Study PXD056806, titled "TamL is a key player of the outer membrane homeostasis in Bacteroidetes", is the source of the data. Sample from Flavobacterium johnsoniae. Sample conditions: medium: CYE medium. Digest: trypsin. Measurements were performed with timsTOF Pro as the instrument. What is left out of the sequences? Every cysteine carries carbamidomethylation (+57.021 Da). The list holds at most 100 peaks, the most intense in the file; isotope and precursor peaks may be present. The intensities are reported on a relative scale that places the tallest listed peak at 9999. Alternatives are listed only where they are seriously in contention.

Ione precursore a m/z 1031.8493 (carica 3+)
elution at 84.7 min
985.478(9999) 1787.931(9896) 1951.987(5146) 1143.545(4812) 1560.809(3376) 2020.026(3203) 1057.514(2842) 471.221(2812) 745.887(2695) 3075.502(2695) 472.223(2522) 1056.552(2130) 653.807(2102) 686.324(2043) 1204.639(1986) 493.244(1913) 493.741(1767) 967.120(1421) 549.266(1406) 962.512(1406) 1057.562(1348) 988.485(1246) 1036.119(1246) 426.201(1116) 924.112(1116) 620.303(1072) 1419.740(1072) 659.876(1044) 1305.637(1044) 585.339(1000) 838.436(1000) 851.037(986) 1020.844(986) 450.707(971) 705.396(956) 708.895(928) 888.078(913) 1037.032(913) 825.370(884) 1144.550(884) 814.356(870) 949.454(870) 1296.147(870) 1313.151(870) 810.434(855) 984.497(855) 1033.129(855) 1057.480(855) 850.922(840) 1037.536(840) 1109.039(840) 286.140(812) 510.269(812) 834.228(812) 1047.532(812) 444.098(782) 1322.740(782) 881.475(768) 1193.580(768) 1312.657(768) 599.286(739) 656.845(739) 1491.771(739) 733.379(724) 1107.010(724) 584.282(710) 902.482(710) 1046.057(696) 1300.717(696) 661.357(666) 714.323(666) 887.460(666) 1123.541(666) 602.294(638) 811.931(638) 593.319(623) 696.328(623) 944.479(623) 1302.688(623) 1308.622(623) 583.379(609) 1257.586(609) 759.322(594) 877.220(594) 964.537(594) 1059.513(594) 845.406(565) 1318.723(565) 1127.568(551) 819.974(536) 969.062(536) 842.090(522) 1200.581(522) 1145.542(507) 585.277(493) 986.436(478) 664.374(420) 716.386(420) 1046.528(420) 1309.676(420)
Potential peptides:
* GIDGQPQFVISYIAANLYSAPTTSNYFR [0.90]
Mods: none | Formula: C142H209N35O43 | Mass error: +0.6 ppm | Intensity explained: 41% | Bonds covered: 11 of 27 | Taxon: Flavobacterium johnsoniae | Neutral mass: 3092.526 Da
Fragment matches: y4 599.286, y5 686.324, y8 985.478, y8++ 493.244, y10 1143.545, y11++ 653.807, y17 1951.987, b3 286.140, b5 471.221, b7 696.328, b12 1305.637, b15 1560.809, b17 1787.931, b19-H2O 2020.026, int PQFVI 585.339, y8++ M+1 493.741, y10 M+1 1144.550